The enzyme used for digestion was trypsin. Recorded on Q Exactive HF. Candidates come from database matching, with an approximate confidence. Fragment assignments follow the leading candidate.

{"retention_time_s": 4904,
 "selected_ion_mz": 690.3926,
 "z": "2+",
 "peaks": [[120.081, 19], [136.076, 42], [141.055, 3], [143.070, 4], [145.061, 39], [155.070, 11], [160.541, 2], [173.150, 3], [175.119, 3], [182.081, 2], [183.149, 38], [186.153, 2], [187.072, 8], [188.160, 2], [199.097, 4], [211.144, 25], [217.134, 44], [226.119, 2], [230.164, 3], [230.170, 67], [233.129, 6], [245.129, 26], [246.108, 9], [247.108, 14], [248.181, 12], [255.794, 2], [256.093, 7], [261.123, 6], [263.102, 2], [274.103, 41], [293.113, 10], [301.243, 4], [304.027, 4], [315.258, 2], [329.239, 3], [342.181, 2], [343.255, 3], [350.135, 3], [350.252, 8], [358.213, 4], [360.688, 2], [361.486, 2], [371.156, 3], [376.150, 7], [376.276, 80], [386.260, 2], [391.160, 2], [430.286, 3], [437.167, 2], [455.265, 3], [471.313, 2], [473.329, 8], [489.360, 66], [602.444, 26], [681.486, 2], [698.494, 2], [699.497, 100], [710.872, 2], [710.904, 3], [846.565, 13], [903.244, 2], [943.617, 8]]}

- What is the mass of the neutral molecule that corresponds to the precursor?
  With 1.00728 as the proton mass, (m/z − 1.00728) × 2 = 1378.771 Da.

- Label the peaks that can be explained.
  699.497 -> y4; 376.276 -> y1; 230.170 -> whole tag; 489.360 -> y2; 217.134 -> int(PF-CO); 136.076 -> Y immonium; 274.103 -> b3; 145.061 -> b2; 183.149 -> int(PL-CO); 602.444 -> y3; 245.129 -> int(PF); 211.144 -> int(PL); 120.081 -> F immonium; 846.565 -> y5; 293.113 -> int(EY); 246.108 -> a3; 187.072 -> int(GE); 943.617 -> y6; 256.093 -> b3-H2O; 261.123 -> int(YP); 233.129 -> int(YP-CO); 358.213 -> int(FPL); 455.265 -> int(PFPL); 350.135 -> int(GEY); 342.181 -> int(PFP); 681.486 -> y4-H2O; 437.167 -> b4

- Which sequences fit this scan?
  SGEYPFPLIK[TMT6plex], probability 99%

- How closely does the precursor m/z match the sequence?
  The calculated m/z is 690.3922, so the error is +0.5 ppm.